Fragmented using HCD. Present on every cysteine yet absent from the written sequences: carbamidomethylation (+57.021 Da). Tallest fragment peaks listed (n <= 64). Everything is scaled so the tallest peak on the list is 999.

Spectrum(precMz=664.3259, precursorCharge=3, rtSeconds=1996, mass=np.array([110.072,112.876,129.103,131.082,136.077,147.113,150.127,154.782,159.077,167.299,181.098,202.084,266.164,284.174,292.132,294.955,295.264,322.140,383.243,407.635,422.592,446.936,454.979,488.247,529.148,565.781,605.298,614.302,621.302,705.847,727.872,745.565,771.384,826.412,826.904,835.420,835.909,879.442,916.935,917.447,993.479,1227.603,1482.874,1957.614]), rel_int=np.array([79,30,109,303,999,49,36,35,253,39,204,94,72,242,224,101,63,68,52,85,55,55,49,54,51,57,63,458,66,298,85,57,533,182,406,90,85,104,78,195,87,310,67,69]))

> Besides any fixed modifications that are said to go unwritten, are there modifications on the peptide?
Negative.

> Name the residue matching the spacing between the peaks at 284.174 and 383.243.
The gap comes to 99.069. The residue that fits is valine (V), residue mass 99.068.

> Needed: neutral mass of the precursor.
A neutral mass of 1989.956 Da follows from (m/z − 1.00728) × 3.

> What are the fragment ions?
147.113: y1 +K
284.174: y2 +H
383.243: y3 +V
879.442: y7
993.479: y8 +N
565.781: y9++ +H
1227.603: y10 +P
614.302: y10++
727.872: y12++ +NL
771.384: y13++ +S
835.420: y14++ +Q
916.935: y15++ +Y
159.077: b2 +SA
322.140: b3 +Y
129.103: y1-H2O
266.164: y2-H2O
488.247: y8-H2O++
605.298: y10-H2O++
826.412: y14-H2O++
826.904: y14-NH3++
131.082: a2
202.084: SN internal
292.132: YQ internal
110.072: immonium H
136.077: immonium Y

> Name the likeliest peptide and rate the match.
{"SAYQSNLPHNYTMTVHK": "confident, 99%"}

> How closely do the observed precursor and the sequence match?
The theoretical value, m/z 664.3195, yields a relative error of +9.6 ppm.

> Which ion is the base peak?
Identity of m/z 136.077: immonium Y - the immonium ion of tyrosine.